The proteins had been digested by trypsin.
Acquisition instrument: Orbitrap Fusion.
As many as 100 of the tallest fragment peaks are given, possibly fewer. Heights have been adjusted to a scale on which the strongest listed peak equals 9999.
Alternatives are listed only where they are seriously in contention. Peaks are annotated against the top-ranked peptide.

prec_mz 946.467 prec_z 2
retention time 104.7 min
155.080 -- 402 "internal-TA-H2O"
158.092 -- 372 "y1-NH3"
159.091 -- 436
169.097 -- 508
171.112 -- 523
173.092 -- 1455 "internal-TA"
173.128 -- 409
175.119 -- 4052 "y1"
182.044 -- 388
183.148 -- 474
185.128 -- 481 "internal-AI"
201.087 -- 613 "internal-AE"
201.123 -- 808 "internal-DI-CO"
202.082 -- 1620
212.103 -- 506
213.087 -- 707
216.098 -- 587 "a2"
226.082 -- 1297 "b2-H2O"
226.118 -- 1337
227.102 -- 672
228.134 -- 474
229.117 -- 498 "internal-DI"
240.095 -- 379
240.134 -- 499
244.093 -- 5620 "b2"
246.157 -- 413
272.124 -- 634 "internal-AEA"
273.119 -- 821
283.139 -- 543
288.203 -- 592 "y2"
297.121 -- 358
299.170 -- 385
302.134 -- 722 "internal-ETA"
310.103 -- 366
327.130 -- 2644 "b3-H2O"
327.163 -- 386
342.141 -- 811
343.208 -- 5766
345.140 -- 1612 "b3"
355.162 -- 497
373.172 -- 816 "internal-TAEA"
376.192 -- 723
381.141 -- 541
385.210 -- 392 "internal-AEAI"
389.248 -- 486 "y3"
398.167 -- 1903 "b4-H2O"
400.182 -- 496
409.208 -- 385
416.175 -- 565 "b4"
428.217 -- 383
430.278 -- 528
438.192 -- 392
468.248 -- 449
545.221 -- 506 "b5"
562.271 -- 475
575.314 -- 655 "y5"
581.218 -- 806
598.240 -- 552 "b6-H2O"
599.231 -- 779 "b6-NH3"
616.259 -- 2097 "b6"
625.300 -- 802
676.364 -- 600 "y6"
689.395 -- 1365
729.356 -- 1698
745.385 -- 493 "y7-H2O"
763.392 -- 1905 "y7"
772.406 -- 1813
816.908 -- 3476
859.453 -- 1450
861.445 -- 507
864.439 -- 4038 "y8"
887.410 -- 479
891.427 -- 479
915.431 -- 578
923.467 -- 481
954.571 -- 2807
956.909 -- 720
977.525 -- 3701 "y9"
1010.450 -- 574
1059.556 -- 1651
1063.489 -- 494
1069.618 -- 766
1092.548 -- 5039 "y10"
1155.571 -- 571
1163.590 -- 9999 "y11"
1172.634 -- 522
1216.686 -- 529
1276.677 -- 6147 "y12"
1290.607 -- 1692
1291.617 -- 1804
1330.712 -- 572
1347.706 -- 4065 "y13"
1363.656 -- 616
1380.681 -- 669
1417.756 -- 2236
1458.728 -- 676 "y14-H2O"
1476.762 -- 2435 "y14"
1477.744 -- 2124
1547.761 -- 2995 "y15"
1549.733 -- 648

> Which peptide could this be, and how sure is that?
NETAEAIADITSTGETLR (firm, 99%)

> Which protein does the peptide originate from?
ATP phosphoribosyltransferase (SPO0669, Q5LVN1, Ruegeria pomeroyi), residues 169 to 186.